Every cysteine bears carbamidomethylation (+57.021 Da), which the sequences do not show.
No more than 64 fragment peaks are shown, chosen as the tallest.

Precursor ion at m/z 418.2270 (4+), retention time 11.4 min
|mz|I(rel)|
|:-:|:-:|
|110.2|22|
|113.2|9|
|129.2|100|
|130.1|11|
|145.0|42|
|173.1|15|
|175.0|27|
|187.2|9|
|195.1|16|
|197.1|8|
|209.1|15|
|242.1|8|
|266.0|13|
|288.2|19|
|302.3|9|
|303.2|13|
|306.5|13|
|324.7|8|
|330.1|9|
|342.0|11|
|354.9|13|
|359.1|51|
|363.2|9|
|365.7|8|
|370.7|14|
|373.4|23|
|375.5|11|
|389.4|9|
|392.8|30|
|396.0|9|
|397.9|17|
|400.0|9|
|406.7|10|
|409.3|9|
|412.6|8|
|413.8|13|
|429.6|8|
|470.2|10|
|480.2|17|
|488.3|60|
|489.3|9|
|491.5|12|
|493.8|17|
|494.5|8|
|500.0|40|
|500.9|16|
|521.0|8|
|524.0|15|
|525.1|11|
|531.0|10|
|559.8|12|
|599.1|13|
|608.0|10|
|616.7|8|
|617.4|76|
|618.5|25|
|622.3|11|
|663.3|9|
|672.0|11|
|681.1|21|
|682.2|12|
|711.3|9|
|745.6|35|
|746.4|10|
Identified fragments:
617.4: y5
488.3: y4
359.1: y3
145.0: a2
500.0: y13 3+
745.6: y6
175.0: y1
618.5: y5 M+1
373.4: y6 2+ or y10 3+
110.2: Imm-H
681.1: y12 2+
288.2: y2
480.2: y8 2+
173.1: b2
746.4: y6 M+1
531.0: y9 2+
406.7: b8 2+
489.3: y4 M+1
711.3: b7
Sequence: TAHKN[Deamidated]GTTLKEEALR (85%)
PTMs: deamidation on N5; Monoisotopic mass: 1668.8795 Da; Mass error: -0.4 ppm; Share of listed intensity explained: 46%; Bonds covered: 11 of 14; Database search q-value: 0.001; Species: Methylorubrum extorquens; Measured neutral mass: 1668.879 Da; Order taken from the database: T1-A2, K4-G6

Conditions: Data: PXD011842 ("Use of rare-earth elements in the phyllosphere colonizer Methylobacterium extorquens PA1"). Organism(s): Methylorubrum extorquens PA1. Sample details: strain: PA1; material: bacterial cells; setting: in planta (Arabidopsis thaliana phyllosphere). Proteins were cut into peptides with trypsin. The mass spectrometer used was Orbitrap Fusion, with HCD as the fragmentation method. Low-resolution MS/MS; allow 0.5 m/z on fragment masses.